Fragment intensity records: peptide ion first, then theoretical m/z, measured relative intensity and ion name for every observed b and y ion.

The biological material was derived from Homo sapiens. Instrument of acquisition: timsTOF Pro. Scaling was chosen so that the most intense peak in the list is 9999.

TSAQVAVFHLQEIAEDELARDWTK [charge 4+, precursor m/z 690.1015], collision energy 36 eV
1446.7223|1213 (y12)
1333.6383|3349 (y11)
1262.6012|2766 (y10)
1136.0739|5390 (y19(2+))
1133.5586|3154 (y9)
1100.5553|2330 (y18(2+))
1051.0211|4416 (y17(2+))
1018.5316|1650 (y8)
977.4869|4272 (y16(2+))
908.9574|4709 (y15(2+))
889.4890|1699 (y7)
852.4154|4660 (y14(2+))
776.4050|3542 (y6)
723.8648|9999 (y12(2+))
667.3228|2766 (y11(2+))
558.2882|1213 (b6)
549.2667|1359 (y4)
509.7694|5629 (y8(2+))
388.1827|3059 (b4)

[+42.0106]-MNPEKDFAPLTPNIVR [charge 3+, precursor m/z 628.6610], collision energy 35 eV
975.4241|6337 (b8)
909.5516|3664 (y8)
812.4988|6337 (y7)
757.3185|9999 (b6)
699.4148|5048 (y6)
643.8079|6337 (b11(2+))
598.3671|8910 (y5)
501.3144|7426 (y4)

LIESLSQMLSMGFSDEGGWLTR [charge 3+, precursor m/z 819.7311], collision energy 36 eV
1442.6368|1889 (y13)
1290.6432|7084 (b12)
1224.5643|6616 (y11)
1167.5430|7402 (y10)
1102.5813|7162 (b10)
1020.4745|6064 (y9)
1015.5493|4172 (b9)
951.4297|9135 (y17(2+))
933.4424|9999 (y8)
902.4652|4016 (b8)
818.4155|4409 (y7)
778.3641|7875 (y14(2+))
771.4247|6616 (b7)
689.3729|4724 (y6)
678.3061|5195 (y12(2+))
632.3515|7792 (y5)
612.7858|8344 (y11(2+))
584.2751|2756 (y10(2+))
556.3341|5434 (b5)
443.2500|6928 (b4)
389.2507|2362 (y3)
356.2180|7875 (b3)

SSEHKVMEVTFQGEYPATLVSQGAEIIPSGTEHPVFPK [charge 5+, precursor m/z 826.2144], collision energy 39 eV
1403.6624|3696 (b12)
1308.6947|4970 (y12)
1275.6038|2788 (b11)
1195.6106|3091 (y11)
1128.5354|6547 (b10)
1117.5436|4362 (b20(2+))
1068.0093|3393 (b19(2+))
1027.4877|5092 (b9)
1011.5258|3274 (y9)
1011.4673|9999 (b18(2+))
960.9435|6786 (b17(2+))
954.5043|1637 (y8)
947.4889|4121 (y18(2+))
928.4193|4060 (b8)
876.8985|8910 (b15(2+))
853.4567|2485 (y7)
839.9436|6484 (y16(2+))
799.3767|3940 (b7)
795.3669|5937 (b14(2+))
775.9143|3879 (y14(2+))
724.4141|4665 (y6)
711.3930|6181 (y13(2+))
702.3348|6728 (b12(2+))
668.3362|3576 (b6)
654.8510|2181 (y12(2+))
598.3090|9516 (y11(2+))
587.3552|4182 (y5)
569.2678|1091 (b5)
506.2665|1333 (y9(2+))
441.1729|4665 (b4)
391.2340|4243 (y3)

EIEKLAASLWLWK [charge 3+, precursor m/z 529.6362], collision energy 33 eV
974.5458|8788 (y8)
903.5087|6059 (y7)
832.4716|5556 (y6)
755.4298|4343 (b7)
745.4396|7172 (y5)
632.3555|6464 (y4)
571.3162|7372 (b10(2+))
478.2766|7372 (b9(2+))
446.2762|8686 (y3)
333.1921|9999 (y2)

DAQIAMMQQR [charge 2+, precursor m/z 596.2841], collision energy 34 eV
1005.4968|5483 (y8)
877.4382|7924 (y7)
764.3542|4665 (y6)
693.3171|8295 (y5)
630.2916|4370 (b6)
562.2766|5703 (y4)
499.2511|8368 (b5)
431.2361|6000 (y3)
428.2140|8368 (b4)
315.1299|9999 (b3)
303.1775|6293 (y2)

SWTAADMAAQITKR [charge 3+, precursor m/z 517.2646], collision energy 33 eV
1375.6675|500 (b13)
1104.5830|1555 (y10)
1033.5459|2221 (y9)
918.5189|1666 (y8)
787.4785|4499 (y7)
716.4413|9999 (y6)
645.4042|4834 (y5)
632.2675|500 (b6)
517.3456|3723 (y4)